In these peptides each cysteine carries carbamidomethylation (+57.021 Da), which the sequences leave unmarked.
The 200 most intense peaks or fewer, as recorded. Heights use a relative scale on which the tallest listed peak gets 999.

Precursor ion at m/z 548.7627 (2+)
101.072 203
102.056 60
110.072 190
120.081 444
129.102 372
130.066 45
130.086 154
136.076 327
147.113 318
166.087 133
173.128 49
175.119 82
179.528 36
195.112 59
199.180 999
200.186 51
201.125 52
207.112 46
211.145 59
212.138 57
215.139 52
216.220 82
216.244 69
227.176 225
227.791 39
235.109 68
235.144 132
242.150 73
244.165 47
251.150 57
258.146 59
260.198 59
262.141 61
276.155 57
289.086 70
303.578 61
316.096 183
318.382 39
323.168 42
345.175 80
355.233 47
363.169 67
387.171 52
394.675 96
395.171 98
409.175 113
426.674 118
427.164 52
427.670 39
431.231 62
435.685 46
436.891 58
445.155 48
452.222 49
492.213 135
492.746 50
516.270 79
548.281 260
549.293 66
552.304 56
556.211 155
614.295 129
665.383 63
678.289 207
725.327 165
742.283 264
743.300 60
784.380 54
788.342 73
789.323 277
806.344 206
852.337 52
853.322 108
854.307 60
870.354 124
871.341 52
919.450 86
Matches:
* IIQWM(ox)M(ox)DK (secure)
PTMs: oxidation on M5 and oxidation on M6
Chemical formula: C48H77N11O14S2
Mass error: +1.4 ppm
Intensity explained: 43%
Backbone bonds with an ion: 7 of 7
Organism: Anncaliia algerae
Neutral mass: 1095.511 Da
Fragment annotation: 147.11 = y1 | 262.14 = y2 | 409.18 = y3 | 556.21 = y4 | 742.28 = y5 | 870.35 = y6 | 435.69 = y6^2+ | 492.21 = y7^2+ | 227.18 = b2 | 355.23 = b3 | 129.10 = y1-H2O | 130.09 = y1-NH3 | 345.18 = y3-CH4SO | 678.29 = y5-CH4SO | 852.34 = y6-H2O | 853.32 = y6-NH3 | 426.67 = y6-H2O^2+ | 427.16 = y6-NH3^2+ | 199.18 = a2 | 101.07 = imm(Q) | 200.19 = a2 iso1 | 427.67 = y6-NH3^2+ iso1

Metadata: The sample was prepared from Anncaliia algerae. Sample details: material: purified polar tubes from germinated spores; extract: 2.5% SDS extract. The digest was prepared with trypsin. Spectra were recorded on Q Exactive HF using HCD fragmentation.